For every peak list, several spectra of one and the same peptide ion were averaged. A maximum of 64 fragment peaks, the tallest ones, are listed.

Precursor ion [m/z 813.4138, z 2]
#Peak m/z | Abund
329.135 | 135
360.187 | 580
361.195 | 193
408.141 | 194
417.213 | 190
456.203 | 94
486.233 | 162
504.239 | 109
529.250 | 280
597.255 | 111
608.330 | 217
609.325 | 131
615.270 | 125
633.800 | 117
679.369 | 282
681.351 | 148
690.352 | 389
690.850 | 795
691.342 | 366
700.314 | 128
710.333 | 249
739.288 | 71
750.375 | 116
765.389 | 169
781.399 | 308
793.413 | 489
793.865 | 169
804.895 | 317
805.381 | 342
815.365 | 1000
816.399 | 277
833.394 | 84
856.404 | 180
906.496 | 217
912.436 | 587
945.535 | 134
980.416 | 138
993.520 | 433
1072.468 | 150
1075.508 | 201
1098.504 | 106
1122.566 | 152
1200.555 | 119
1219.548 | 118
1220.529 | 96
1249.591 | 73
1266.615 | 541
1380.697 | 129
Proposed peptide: M(ox)VLGSESINASQFVK (firm, 99%)
PTMs: oxidation on M1
Elemental formula: C70H116N18O24S
Calculated monoisotopic mass: 1624.8131 Da
Peaks accounted for: 815.365 (b8-18), 360.187 (b3), 1266.615 (y12), 793.413 (y7), 993.520 (y9), 690.352 (y13^2+), 804.895 (p-17^2+), 781.399 (p-64^2+), 679.369 (y6), 608.330 (y5), 906.496 (y8), 361.195 (b3 isotope), 417.213 (b4), 486.233 (b5-18), 1122.566 (y10), 681.351 (y13-18^2+), 609.325 (y5 isotope), 615.270 (b6-18), 633.800 (y12^2+), 504.239 (b5), 833.394 (b8), 1249.591 (y12-17)

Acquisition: Sample organism: Zea mays. Fragmentation technique: CID.